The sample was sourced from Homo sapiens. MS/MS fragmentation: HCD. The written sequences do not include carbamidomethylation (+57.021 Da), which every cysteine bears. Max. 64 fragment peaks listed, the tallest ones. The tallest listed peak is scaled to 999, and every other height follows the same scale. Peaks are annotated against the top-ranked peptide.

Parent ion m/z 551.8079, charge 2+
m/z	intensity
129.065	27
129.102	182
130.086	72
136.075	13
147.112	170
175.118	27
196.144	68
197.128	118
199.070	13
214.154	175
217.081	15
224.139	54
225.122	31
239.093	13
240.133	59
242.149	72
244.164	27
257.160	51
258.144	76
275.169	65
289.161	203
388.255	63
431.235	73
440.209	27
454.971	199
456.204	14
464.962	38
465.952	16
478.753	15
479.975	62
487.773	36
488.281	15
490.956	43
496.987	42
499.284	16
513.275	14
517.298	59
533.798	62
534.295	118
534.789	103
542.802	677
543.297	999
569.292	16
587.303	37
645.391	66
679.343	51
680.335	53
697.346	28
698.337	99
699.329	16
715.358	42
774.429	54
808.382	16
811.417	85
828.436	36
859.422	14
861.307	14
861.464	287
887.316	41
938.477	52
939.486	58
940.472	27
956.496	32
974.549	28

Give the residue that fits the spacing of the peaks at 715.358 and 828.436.
With a residue mass of 113.084, leucine or isoleucine (L/I) matches the gap of 113.078.

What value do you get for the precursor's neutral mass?
1101.601 Da, from (m/z − 1.00728) × 2.

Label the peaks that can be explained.
y1 147.11, y2 275.17, y3 388.26, y4 517.30, y5 645.39, y6 774.43, y7 861.46, y7++ 431.24, y8 974.55, y8++ 487.77, b2 242.15, b6 715.36, b7 828.44, b8 956.50, b8++ 478.75, y1-H2O 129.10, y1-NH3 130.09, y2-H2O 257.16, y2-NH3 258.14, y4-H2O 499.28, b2-H2O 224.14, b2-NH3 225.12, b4-H2O 440.21, b5-NH3 569.29, b6-H2O 697.35, b6-NH3 698.34, b7-NH3 811.42, b8-H2O 938.48, b8-NH3 939.49, a2 214.15, precursor-H2O++ 542.80, precursor-NH3++ 543.30, internal SE-H2O 199.07, internal SE 217.08

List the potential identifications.
  QLSEKEIQK (secure)

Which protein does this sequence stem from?
Nexilin (NEXN, Q0ZGT2), residues 457 to 465.

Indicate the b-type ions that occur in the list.
b2, b6, b7 and b8.